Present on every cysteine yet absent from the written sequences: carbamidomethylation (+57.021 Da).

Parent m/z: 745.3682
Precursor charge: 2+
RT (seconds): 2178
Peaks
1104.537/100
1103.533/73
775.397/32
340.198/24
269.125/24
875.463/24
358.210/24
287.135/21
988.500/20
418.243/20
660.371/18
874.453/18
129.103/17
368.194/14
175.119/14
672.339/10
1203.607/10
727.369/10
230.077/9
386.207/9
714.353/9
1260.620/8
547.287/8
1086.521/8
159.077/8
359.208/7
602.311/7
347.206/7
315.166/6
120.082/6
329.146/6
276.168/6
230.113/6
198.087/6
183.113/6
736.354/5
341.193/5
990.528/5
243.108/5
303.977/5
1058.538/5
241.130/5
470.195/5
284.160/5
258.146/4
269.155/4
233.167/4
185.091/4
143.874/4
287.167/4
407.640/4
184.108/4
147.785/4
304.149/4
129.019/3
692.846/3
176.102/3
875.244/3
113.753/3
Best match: AGTGVDNVDLEAATR isolated at M+1, 80%; AGTGVDN[+0.9840]VDLEAATR, 5%; other, 15%
Source protein: D-3-phosphoglycerate dehydrogenase (PHGDH, O43175)
Precursor neutral mass: 1488.722 Da (M+1 peak)
Identified fragments, assuming the first: [(159.08, "GT internal"), (175.12, "y1"), (230.08, "DN internal"), (230.11, "b3"), (258.15, "TGV internal"), (269.13, "b4-H2O"), (276.17, "y2"), (287.14, "b4"), (315.17, "GTGV internal"), (329.15, "VDN internal"), (347.21, "y3"), (358.21, "a5"), (368.19, "b5-H2O"), (386.21, "b5"), (418.24, "y4"), (547.29, "y5"), (660.37, "y6"), (672.34, "y13-NH3 2+"), (714.35, "b8"), (736.35, "precursor-NH3 2+"), (775.40, "y7"), (874.45, "y8"), (875.46, "y8 M+1"), (988.50, "y9"), (1086.52, "y10-NH3"), (1103.53, "y10"), (1104.54, "y10 M+1")]

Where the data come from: Source organism: Homo sapiens. The proteins underwent trypsin digestion. Setup: Q Exactive, HCD.